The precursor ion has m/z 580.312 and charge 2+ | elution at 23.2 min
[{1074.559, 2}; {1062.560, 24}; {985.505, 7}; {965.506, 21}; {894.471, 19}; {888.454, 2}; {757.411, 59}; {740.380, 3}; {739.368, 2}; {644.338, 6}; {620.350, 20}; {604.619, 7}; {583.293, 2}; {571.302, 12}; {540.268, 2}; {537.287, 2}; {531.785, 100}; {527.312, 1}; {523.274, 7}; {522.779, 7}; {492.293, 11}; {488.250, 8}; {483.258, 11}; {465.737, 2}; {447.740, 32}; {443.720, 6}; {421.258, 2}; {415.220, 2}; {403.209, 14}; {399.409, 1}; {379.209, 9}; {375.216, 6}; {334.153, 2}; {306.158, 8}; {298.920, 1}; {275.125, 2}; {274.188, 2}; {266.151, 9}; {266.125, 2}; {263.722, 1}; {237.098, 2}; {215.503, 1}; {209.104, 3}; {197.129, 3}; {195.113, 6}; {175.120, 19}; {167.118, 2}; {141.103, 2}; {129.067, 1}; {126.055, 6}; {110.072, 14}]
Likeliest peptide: PPAHHQAFVR
Match confidence: 0.99
Runners-up: none found
PTMs: none | Calculated monoisotopic mass: 1158.6047 Da | Share of listed intensity explained: 88% | Protein match: Hyaluronidase-3 (HYAL3, O43820) | Species: Homo sapiens | Observed mass: 1158.609 Da | Residues the ladder does not order: none
Explained peaks:
| m/z | ion |
|---|---|
| 110.072 | Imm-H |
| 167.118 | a2+ |
| 175.120 | y1+ |
| 195.113 | b2+ |
| 209.104 | internal-AH |
| 266.125 | internal-HQ |
| 266.151 | b3+ |
| 274.188 | y2+ |
| 275.125 | internal-HH |
| 306.158 | internal-PAH |
| 375.216 | a4+ |
| 379.209 | y6++ |
| 403.209 | b4+ |
| 421.258 | y3+ |
| 443.720 | b8++ |
| 447.740 | y7++ |
| 483.258 | y8++ |
| 492.293 | y4+ |
| 523.274 | y9-NH3++ |
| 531.785 | y9++ |
| 540.268 | b5+ |
| 571.302 | precursor-H2O++ |
| 620.350 | y5+ |
| 739.368 | b7+ |
| 740.380 | y6-NH3+ |
| 757.411 | y6+ |
| 894.471 | y7+ |
| 965.506 | y8+ |
| 985.505 | b9+ |
| 1062.560 | y9+ |

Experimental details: Source organism: Homo sapiens. Fragmentation by HCD.